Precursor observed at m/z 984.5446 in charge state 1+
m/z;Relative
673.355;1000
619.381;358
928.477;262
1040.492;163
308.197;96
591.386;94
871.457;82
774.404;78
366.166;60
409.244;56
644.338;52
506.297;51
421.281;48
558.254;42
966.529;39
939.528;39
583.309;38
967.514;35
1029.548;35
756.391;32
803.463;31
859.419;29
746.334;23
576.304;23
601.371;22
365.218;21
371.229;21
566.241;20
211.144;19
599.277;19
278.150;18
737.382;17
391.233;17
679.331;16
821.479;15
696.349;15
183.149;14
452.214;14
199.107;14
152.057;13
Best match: IPTPPLPSY, 99%
Modified residues: none; Molecular formula: C48H73N9O13; Calculated mass: 983.5328 Da; Bond coverage: 7 of 8; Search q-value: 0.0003; Protein: SCL-interrupting locus protein (STIL, Q15468); Residues: 589-597
Peak assignments:
183.149  a2
199.107  int. PT
211.144  b2
308.197  int. PPL
366.166  y3
391.233  b4-H2O
409.244  b4
506.297  b5
576.304  y5
591.386  a6
601.371  b6-H2O
619.381  b6
673.355  y6
756.391  y7-H2O
774.404  y7
803.463  b8
871.457  y8
966.529  prec-H2O
967.514  prec-NH3

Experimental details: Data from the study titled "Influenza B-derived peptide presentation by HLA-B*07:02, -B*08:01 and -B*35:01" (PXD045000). This sample is of Homo sapiens origin. Conditions of this sample: strain: C1R.B*35:01; material: B-lymphoblastoid cells; genotype: transfected with HLA-B*35:01; treatment: uninfected; extract: HLA class I peptides immunopurified with W6/32 antibody; fraction: pool 1. Was there a digestion step? No, the peptides were measured without protease treatment. Instrument used: Q Exactive.